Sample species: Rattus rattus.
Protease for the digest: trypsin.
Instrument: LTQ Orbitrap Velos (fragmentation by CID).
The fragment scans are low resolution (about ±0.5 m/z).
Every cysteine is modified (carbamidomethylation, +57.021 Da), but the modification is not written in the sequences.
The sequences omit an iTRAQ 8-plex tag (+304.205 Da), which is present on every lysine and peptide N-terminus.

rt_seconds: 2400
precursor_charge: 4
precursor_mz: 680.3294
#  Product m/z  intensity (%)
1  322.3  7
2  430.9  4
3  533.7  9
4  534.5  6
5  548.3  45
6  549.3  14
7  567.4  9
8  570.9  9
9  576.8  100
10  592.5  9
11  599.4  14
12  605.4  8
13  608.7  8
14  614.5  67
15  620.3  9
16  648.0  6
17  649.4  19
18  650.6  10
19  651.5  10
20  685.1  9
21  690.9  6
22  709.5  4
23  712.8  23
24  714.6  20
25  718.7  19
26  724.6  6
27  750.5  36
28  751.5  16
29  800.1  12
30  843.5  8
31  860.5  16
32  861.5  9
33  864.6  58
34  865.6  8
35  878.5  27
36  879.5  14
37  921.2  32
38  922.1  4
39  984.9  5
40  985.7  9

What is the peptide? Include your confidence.
REVNQHDEDGNELQTTPEFR
Probability: 0.99

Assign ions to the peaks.
mz,ion
322.3,y(2)
548.3,y(4)
549.3,y(4) isotope
576.8,b(12)^3
592.5,b(7)^2
614.5,b(13)^3
649.4,y(5)
650.6,y(5) isotope
690.9,b(15)^3
714.6,b(9)^2
724.6,b(16)^3
750.5,y(6)
751.5,y(6) isotope
800.1,b(11)^2 or b(18)^3
860.5,y(7)-H2O
861.5,y(7)-H2O isotope
864.6,b(12)^2
878.5,y(7)
879.5,y(7) isotope
921.2,b(13)^2
984.9,b(14)^2

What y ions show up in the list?
y2, y4, y5, y6 and y7.